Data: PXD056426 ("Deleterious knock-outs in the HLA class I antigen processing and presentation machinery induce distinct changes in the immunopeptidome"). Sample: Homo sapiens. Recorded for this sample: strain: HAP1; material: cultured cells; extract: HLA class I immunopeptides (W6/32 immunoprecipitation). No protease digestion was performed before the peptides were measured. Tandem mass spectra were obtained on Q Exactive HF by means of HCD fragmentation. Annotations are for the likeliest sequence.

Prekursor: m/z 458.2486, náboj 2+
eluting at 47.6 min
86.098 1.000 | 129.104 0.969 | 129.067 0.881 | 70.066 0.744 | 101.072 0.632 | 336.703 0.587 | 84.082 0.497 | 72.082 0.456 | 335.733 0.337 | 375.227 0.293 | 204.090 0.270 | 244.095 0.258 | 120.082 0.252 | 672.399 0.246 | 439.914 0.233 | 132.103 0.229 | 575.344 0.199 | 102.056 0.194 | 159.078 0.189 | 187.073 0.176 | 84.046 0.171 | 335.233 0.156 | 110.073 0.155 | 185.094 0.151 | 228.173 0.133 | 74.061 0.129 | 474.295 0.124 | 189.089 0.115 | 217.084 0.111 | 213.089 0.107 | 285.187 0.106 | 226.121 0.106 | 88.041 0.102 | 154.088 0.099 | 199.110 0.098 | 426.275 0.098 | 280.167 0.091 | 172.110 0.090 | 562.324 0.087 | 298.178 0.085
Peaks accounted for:
70.066 imm P
72.082 imm V
74.061 imm T
84.082 imm K-NH3
86.098 imm L/I
88.041 imm D
101.072 a2
129.067 b2
132.103 y1
159.078 int(AD-CO)
185.094 int(DP-CO)
187.073 int(AD)
199.110 int(PT)
213.089 int(DP)
228.173 int(VK)
244.095 b3
280.167 int(PTV-H2O)
298.178 int(PTV)
336.703 y6²⁺
375.227 y3
426.275 int(PTVK)
474.295 y4
575.344 y5
672.399 y6
Proposed peptides:
1. GADPTVKDL - almost certain
Elemental formula: C39H66N10O15 | Calculated mass: 914.4709 Da | Error: +12.8 ppm | Bond coverage: 6 of 8 | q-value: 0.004 | Protein: Ankyrin repeat and SOCS box protein 7 (ASB7, Q9H672) | Residues: 70-78 | Organism: Homo sapiens | Measured neutral mass: 914.483 Da | Residues the ladder does not order: G1-A2, K7-D8